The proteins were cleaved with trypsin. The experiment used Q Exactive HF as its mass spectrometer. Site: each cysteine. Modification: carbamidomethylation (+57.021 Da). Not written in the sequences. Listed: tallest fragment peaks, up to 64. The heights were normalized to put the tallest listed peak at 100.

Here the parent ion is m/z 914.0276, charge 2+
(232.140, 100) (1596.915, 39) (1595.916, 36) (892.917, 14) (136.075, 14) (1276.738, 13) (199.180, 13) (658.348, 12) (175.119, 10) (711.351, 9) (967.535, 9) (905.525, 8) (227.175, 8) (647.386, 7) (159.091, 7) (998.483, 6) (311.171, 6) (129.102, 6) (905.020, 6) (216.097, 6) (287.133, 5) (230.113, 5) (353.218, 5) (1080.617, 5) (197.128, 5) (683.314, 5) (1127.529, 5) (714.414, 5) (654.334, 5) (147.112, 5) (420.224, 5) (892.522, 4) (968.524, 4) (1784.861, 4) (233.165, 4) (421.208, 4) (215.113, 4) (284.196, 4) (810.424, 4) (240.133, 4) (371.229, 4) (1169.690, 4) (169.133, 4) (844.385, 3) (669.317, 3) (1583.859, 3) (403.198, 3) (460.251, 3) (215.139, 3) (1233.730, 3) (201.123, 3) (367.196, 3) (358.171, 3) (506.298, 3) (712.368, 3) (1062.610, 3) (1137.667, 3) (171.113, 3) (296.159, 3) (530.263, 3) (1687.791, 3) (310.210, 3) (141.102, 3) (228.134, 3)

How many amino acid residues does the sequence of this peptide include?
Peptide length = 17 residues.

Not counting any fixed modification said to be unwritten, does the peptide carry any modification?
None to report.

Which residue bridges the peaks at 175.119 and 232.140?
That is a gap of 57.021, so it matches glycine (G) (residue mass 57.021).

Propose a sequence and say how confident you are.
LIGSYPVIGIRPTIDGR (0.99)

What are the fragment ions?
m/z 136.08: Y immonium
m/z 169.13: internal PV-CO
m/z 171.11: internal IG
m/z 175.12: y1
m/z 197.13: internal PV
m/z 199.18: a2
m/z 215.11: y2-NH3
m/z 215.14: internal TI
m/z 227.18: b2
m/z 232.14: y2
m/z 284.20: b3
m/z 310.21: internal PVI
m/z 353.22: b4-H2O
m/z 371.23: b4
m/z 421.21: internal IGSY
m/z 460.25: y4
m/z 647.39: y12^2
m/z 658.35: y6
m/z 905.02: precursor-H2O^2
m/z 905.53: precursor-H2O^2 M+1
m/z 967.54: y9-NH3
m/z 1080.62: y10-NH3
m/z 1276.74: y12-NH3
m/z 1583.86: y15-NH3
m/z 1595.92: b15
m/z 1596.92: b15 M+1
Probable second peptide in the scan: ISQAATQWAPPTAYQEGMVGPHWSK (3+), giving y1 147.11, b2 201.12, y3 420.22, y5 654.33, y6 711.35, y7 810.42, y9 998.48, y10 1127.53, y15 1687.79